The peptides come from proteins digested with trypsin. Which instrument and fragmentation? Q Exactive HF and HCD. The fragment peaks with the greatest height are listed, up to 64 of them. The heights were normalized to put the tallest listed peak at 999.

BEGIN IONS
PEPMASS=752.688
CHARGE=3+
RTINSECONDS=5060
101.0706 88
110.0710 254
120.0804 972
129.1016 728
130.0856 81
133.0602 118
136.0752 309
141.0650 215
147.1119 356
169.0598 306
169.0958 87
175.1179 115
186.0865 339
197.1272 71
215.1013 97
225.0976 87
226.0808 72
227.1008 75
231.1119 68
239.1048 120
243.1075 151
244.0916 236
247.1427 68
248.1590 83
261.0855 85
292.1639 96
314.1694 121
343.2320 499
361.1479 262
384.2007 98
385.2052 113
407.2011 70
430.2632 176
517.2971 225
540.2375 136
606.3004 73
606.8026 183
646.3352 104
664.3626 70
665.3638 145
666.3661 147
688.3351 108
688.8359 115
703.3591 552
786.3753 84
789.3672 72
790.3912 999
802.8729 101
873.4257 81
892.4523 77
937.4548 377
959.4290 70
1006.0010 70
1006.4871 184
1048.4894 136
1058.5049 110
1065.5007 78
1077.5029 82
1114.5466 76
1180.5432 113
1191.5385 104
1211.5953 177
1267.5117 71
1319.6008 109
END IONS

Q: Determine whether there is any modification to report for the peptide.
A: No modifications to list.

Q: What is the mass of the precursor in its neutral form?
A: A neutral mass of 2255.042 Da follows from (m/z − 1.00728) × 3.

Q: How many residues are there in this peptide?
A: Residues: 21.

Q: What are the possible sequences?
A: ANGYFVHSTVDQFSGESSPVK, 0.99

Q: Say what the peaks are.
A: 147.1119 y1+, 343.2320 y3+, 430.2632 y4+, 517.2971 y5+, 646.3352 y6+, 703.3591 y7+, 790.3912 y8+, 937.4548 y9+, 1180.5432 y11+, 802.8729 y15++, 186.0865 b2+, 243.1075 b3+, 789.3672 b7+, 1191.5385 b11+, 1319.6008 b12+, 129.1016 y1-H2O+, 130.0856 y1-NH3+, 1048.4894 y10-NH3+, 169.0598 b2-NH3+, 225.0976 b3-H2O+, 226.0808 b3-NH3+, 959.4290 b9-H2O+, 1058.5049 b10-H2O+, 197.1272 PV internal, 215.1013 VD internal, 244.0916 DQ internal, 247.1427 FV internal, 384.2007 FVH internal, 101.0706 Q immonium, 110.0710 H immonium, 120.0804 F immonium, 136.0752 Y immonium

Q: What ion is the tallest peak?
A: m/z 790.3912 is labelled y8+, which refers to the last 8 residues (SGESSPVK), charge 1+.